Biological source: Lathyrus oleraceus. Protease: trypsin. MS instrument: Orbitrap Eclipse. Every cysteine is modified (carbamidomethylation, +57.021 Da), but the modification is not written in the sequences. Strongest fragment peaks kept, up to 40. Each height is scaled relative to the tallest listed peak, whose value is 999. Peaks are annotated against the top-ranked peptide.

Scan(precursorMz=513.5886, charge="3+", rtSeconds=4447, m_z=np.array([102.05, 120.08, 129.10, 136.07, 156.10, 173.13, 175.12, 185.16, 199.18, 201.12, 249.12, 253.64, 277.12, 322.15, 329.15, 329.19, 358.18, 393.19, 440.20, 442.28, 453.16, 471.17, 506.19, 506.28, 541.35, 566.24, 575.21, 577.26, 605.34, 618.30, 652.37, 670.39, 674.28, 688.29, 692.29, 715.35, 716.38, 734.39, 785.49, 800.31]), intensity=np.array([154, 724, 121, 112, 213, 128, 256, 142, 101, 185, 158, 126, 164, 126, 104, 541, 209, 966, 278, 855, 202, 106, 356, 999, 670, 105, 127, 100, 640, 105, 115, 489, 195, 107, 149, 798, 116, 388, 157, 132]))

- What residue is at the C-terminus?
  Arginine (R)

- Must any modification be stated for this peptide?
  Yes - oxidation on M12.

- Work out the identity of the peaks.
  immonium E 102.05
immonium F 120.08
int SL-CO 173.13
y(1) 175.12
int SL 201.12
a(2) 249.12
y(4)^2 253.64
b(2) 277.12
y(2) 322.15
int NDV 329.15
y(3)-CH4SO 329.19
y(3) 393.19
y(4)-CH4SO 442.28
b(4) 506.19
y(4) 506.28
y(5)-CH4SO 541.35
y(5) 605.34
y(6)-CH4SO 670.39
b(6)-H2O 674.28
b(6) 692.29
y(6)-H2O 716.38
y(6) 734.39

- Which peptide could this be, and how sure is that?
  FENDVSLEVIAM[Oxidation]R, probability 99%

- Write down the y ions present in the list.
  y1, y2, y3, y4, y5 and y6.